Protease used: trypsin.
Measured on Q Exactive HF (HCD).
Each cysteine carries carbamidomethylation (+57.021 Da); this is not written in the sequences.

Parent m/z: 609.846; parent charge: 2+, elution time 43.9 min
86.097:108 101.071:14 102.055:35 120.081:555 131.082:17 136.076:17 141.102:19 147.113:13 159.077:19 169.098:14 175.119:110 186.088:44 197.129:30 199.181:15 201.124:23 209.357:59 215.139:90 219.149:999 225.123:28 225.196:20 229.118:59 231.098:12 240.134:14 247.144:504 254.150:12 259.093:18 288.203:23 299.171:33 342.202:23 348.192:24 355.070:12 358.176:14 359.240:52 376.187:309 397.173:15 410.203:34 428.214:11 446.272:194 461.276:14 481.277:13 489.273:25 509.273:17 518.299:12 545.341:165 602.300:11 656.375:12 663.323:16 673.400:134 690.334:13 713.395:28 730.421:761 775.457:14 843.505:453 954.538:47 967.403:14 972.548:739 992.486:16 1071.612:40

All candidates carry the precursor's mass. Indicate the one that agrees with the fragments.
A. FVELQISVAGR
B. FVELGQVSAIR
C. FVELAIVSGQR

Selected: B, FVELGQVSAIR. How many b and y ions match? 8 for A, 13 for B and 9 for C.

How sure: 0.99
Fragment assignments:
a2	219.15
y7	730.42
y9	972.55
immonium F	120.08
b2	247.14
y8	843.51
b3	376.19
y4	446.27
y5	545.34
y6	673.40
y1	175.12
immonium L/I	86.10
int. VE	229.12
y3	359.24
y9-H2O	954.54
int. GQ	186.09
y10	1071.61
immonium E	102.06
int. LGQ	299.17
y7-NH3	713.40
b4	489.27
a3	348.19
y2	288.20
int. VEL	342.20
int. VE-CO	201.12
int. SA	159.08
int. SA-CO	131.08
b3-H2O	358.18
immonium Q	101.07
a4	461.28
y6-NH3	656.38
int. ELGQ	428.21